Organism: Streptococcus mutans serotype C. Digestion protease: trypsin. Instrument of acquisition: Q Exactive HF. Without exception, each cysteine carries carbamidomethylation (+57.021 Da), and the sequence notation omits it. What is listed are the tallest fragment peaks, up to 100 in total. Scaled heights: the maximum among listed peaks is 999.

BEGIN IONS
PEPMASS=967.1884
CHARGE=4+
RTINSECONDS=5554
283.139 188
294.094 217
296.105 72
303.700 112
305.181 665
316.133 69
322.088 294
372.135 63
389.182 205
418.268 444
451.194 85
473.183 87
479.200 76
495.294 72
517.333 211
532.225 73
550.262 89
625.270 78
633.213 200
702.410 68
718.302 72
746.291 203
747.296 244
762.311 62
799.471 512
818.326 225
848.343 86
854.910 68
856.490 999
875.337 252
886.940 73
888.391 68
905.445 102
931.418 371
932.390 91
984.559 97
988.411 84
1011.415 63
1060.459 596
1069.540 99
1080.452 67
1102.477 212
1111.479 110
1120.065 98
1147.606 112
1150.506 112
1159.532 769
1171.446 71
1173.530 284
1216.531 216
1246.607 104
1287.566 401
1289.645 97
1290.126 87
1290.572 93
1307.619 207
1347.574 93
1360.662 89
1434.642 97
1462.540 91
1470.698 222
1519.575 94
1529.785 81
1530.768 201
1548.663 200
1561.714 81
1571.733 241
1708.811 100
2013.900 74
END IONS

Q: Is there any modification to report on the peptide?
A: Modifications to report: none.

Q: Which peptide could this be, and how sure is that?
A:
- GKPNCTCIELNFNPSMYMHTYCYQGPGQVITGK (prob. 99%)

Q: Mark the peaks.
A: 305.181 y3, 418.268 y4, 517.333 y5, 702.410 y7, 799.471 y8, 856.490 y9, 984.559 y10, 1147.606 y11, 1307.619 y12, 1470.698 y13, 1571.733 y14, 1708.811 y15, 854.910 y15^2, 1159.532 y20^2, 1216.531 y21^2, 818.326 b7, 931.418 b8, 1060.459 b9, 1173.530 b10, 1287.566 b11, 1434.642 b12, 1548.663 b13, 1289.645 y12-H2O, 1102.477 y19-NH3^2, 1150.506 y20-H2O^2, 283.139 QGP internal, 316.133 PSM internal, 372.135 PNC internal, 473.183 PNCT internal, 495.294 PGQVI internal, 633.213 PNCTC internal, 746.291 PNCTCI internal, 747.296 PSMYMH internal

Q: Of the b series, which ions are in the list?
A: b7, b8, b9, b10, b11, b12 and b13.